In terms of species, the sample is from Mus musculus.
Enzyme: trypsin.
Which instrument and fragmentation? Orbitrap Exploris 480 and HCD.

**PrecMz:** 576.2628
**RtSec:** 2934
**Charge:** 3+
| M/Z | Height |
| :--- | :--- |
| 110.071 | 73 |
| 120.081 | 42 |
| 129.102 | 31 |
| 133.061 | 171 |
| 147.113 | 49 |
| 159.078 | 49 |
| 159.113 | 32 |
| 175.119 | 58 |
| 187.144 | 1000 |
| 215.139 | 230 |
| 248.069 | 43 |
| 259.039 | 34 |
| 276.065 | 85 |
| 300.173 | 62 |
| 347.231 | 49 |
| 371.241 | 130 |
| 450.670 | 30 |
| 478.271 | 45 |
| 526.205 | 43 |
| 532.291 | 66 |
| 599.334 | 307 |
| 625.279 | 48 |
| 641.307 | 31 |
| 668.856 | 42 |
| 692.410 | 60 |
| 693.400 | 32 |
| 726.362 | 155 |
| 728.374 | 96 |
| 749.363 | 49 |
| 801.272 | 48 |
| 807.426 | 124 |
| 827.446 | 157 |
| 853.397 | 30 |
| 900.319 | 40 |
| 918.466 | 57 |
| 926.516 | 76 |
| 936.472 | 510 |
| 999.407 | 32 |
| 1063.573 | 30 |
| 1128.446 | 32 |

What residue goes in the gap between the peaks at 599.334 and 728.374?
For a gap of 129.040, the match is glutamate (E), with residue mass 129.043.

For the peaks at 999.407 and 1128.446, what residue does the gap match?
The residue mass of glutamate (E) is 129.043, which matches the gap of 129.039.

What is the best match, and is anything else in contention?
DC[Carbamidomethyl]DC[Carbamidomethyl]LHVVEPMPVR
Probability: 0.99
Close rivals: nothing close

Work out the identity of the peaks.
y1 +R 175.119; y3 +PV 371.241; y5 +PM 599.334; y5++ 300.173; y6 +E 728.374; y7 +V 827.446; y8 +V 926.516; y9 +H 1063.573; y9++ 532.291; y11++ +C[Carbamidomethyl]L 668.856; y12++ +D 726.362; b2 +DC[Carbamidomethyl] 276.065; b6 801.272; b7++ +V 450.670; b8 +V 999.407; b9 +E 1128.446; a2 248.069; internal DC[Carbamidomethyl]LH 526.205; immonium H 110.071
Probably co-isolated: TIEDTLMTVK/2 at m/z 575.81, with y1 147.113; b2 215.139; y3 347.231; y4 478.271; y7 807.426; y8 936.472